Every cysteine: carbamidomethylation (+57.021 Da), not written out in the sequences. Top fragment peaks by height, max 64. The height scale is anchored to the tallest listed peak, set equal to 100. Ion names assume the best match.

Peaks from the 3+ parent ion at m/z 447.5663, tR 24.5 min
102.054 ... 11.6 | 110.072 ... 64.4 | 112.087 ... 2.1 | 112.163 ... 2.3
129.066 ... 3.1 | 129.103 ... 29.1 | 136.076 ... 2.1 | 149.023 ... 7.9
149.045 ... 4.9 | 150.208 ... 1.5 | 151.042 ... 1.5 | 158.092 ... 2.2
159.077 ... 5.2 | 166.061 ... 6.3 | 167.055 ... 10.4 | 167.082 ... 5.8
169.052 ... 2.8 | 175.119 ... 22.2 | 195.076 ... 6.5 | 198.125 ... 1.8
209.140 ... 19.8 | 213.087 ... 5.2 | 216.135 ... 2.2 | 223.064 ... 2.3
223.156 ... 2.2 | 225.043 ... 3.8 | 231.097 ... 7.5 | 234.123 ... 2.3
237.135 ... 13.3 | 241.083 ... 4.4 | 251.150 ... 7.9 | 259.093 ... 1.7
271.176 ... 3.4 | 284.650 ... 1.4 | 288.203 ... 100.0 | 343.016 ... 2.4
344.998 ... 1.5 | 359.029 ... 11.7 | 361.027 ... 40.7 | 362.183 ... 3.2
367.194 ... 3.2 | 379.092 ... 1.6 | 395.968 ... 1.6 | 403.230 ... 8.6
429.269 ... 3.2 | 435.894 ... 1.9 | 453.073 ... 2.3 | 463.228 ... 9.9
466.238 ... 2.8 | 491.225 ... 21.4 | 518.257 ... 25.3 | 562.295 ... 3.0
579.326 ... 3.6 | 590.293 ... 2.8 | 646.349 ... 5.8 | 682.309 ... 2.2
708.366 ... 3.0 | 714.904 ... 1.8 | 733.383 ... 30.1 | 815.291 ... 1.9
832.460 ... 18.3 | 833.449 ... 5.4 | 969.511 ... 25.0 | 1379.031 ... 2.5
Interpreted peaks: y1 175.119, y2 288.203, y3 403.230, y4 518.257, y5 646.349, y6 733.383, y6(2+) 367.194, y7 832.460, y8 969.511, b2 259.093, y1-17 158.092, y2-17 271.176, b2-18 241.083, b4-18 491.225, b5-18 590.293, a1 102.054, a2 231.097, internal SK-18 198.125, internal HV-28 209.140, internal SK 216.135, internal IH-28 223.156, internal HV 237.135, internal IH 251.150, imm(H) 110.072, imm(R-17) 112.087
Suggested sequence: EEIHVSKDDIR (99%)
Modifications: none | Chemical formula: C56H93N17O21 | Precursor mass error: +2.9 ppm | Backbone bonds with an ion: 9 of 10 | Source protein: Electron transfer flavoprotein subunit alpha (TPE_1253, S5ZZM0) | Protein positions: 186-196 | Neutral mass: 1339.677 Da | Order not fixed by the main ion series: none

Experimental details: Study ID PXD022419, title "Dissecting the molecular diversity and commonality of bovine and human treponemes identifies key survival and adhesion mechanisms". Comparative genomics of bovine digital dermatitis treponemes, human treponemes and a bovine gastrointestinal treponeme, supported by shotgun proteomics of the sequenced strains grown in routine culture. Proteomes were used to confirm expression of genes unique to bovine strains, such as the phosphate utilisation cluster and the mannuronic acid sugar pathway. Proteins were proteolysed with trypsin. Instrument used: Q Exactive.